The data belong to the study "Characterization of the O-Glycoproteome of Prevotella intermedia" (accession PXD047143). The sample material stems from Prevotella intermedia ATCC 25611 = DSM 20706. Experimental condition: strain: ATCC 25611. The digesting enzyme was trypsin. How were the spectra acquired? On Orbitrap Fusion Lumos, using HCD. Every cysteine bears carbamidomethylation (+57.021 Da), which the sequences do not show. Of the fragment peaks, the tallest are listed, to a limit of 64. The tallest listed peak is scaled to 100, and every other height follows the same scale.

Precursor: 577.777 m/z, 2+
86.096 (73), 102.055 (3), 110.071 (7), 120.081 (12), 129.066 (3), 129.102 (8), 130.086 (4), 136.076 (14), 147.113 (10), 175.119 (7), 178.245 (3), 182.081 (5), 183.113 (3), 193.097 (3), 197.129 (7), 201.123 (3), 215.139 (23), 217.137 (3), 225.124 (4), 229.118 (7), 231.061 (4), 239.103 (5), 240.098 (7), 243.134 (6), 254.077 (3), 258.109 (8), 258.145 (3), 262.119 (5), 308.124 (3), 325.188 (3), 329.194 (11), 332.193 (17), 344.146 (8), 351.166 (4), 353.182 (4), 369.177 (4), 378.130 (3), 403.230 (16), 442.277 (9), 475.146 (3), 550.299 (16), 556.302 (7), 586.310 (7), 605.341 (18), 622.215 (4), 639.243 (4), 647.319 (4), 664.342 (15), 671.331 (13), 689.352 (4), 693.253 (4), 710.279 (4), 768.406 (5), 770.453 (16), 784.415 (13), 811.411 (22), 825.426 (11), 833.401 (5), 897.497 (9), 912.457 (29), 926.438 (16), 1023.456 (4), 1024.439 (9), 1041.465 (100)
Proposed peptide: IN[+0.9840]DFNFAGQK (confidence 99%)
Modified residues: deamidation on N2
Elemental formula: C52H75N13O17
Monoisotopic mass: 1153.5404 Da
Share of listed intensity explained: 54%
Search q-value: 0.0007
Protein match: Phosphoglycerate kinase (pgk, A0A2D3L615)
Order not fixed by the main ion series: G8-Q9
What each peak is:
  86.10 immonium L/I
  120.08 immonium F
  129.07 AG internal
  129.10 y1-H2O
  130.09 y1-NH3
  147.11 y1
  201.12 a2
  229.12 b2
  231.06 N[+0.9840]D internal
  258.15 y2-NH3
  262.12 FN internal
  332.19 y3
  344.15 b3
  378.13 N[+0.9840]DF internal
  403.23 y4
  550.30 y5
  647.32 y6-NH3
  664.34 y6
  811.41 y7
  926.44 y8
  1023.46 y9-H2O
  1024.44 y9-NH3
  1041.47 y9